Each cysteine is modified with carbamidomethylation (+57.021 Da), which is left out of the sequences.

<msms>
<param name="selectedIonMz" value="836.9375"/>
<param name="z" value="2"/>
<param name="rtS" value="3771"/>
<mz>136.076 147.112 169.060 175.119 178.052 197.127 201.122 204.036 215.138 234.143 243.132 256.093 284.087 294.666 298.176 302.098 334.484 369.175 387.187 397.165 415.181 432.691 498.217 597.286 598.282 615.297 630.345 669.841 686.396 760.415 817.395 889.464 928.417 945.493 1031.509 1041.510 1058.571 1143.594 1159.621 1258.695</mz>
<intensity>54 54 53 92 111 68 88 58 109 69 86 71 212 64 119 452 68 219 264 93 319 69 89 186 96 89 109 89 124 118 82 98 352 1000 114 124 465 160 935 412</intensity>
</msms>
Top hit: EGDIVTIGQCRPLSK
Probability: 0.99
Runners-up: nothing close
Chemical formula: C70H121N21O24S | Precursor mass error: -0.6 ppm | Matched intensity: 70% | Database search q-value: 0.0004 | Precursor neutral mass: 1671.860 Da | Stretches of unproven order: E1-D3, G8-Q9, C10-L13
Matched peaks:
y1	147.112
b2-18	169.060
internal-TI-18	197.127
internal-VT	201.122
internal-TI	215.138
y2	234.143
b3-18	284.087
internal-PLS	298.176
b3	302.098
a4	387.187
b4-18	397.165
b4	415.181
b6-18	597.286
b6	615.297
y12^2	686.396
y6	760.415
y8	945.493
y9	1058.571
y10	1159.621
y11	1258.695

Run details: Recorded for this sample: organism: bacterioplankton community (unclassified bacteria); material: seawater, 0.2-3 µm filter fraction (free-living bacteria); setting: coastal North Sea, 1 m depth, spring phytoplankton bloom; time: sampling day 7; time of day: 9 pm (late); fraction: gel slice 19. Digested with trypsin. Measured on Q Exactive (HCD).